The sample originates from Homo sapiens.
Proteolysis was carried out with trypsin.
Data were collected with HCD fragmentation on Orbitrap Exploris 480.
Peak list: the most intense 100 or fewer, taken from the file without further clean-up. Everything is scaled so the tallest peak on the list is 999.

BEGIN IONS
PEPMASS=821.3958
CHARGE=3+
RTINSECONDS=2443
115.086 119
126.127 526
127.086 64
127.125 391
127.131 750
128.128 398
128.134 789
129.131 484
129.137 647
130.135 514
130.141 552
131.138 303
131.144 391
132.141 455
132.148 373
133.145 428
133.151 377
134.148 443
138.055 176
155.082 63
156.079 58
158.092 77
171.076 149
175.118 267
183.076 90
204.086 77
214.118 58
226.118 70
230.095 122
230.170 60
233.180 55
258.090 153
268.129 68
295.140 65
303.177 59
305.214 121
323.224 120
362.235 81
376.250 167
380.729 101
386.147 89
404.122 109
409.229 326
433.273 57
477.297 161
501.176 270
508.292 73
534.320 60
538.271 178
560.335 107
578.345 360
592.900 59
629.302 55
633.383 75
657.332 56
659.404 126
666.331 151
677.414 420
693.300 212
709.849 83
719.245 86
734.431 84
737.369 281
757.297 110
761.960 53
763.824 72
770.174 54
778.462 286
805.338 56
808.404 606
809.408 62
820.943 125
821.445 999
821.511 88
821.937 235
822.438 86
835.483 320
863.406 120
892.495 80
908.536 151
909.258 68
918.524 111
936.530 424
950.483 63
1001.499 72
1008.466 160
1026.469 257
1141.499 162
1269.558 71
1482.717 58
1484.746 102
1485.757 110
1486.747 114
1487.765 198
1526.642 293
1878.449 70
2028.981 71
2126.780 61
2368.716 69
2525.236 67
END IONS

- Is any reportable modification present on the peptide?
  Yes, as follows: a TMTpro tag on the N-terminus, carbamidomethylation on C9 and dioxidation on W12.

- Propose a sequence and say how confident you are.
  [TMTpro]-ATTVTGTPC[Carbamidomethyl]QDW[Dioxidation]AAQEPHR (90%)

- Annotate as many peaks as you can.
  reporter ion = 128.134 | reporter ion = 127.131 | reporter ion = 129.137 | y7 = 808.404 | reporter ion = 130.141 | reporter ion = 126.127 | reporter ion = 130.135 | reporter ion = 129.131 | reporter ion = 132.141 | reporter ion = 134.148 | reporter ion = 133.145 | b7 = 936.530 | b4 = 677.414 | reporter ion = 128.128 | reporter ion = 127.125 | reporter ion = 131.144 | reporter ion = 133.151 | reporter ion = 132.148 | b3 = 578.345 | y3 = 409.229 | b6 = 835.483 | reporter ion = 131.138 | y12 = 1526.642 | b5 = 778.462 | y6 = 737.369 | int(PC[Carbamidomethyl]QD) = 501.176 | y1 = 175.118 | y8 = 1026.469 | y4 = 538.271 | b1 = 376.250 | y9 = 1141.499 | b2 = 477.297 | y8-H2O = 1008.466 | int(PC[Carbamidomethyl]) = 258.090 | a7 = 908.536 | y5 = 666.331 | b4-H2O = 659.404 | int(PC[Carbamidomethyl]-CO) = 230.095 | whole tag = 305.214 | b7-H2O = 918.524 | int(C[Carbamidomethyl]QD) = 404.122 | b3-H2O = 560.335 | int(PC[Carbamidomethyl]Q) = 386.147 | int(PC[Carbamidomethyl]QDW[Dioxidation]) = 719.245 | y1-NH3 = 158.092 | y12++ = 763.824 | y10 = 1269.558 | y7 isotope = 809.408 | y13-H2O++ = 805.338

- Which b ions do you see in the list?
  b1, b2, b3, b4, b5, b6 and b7.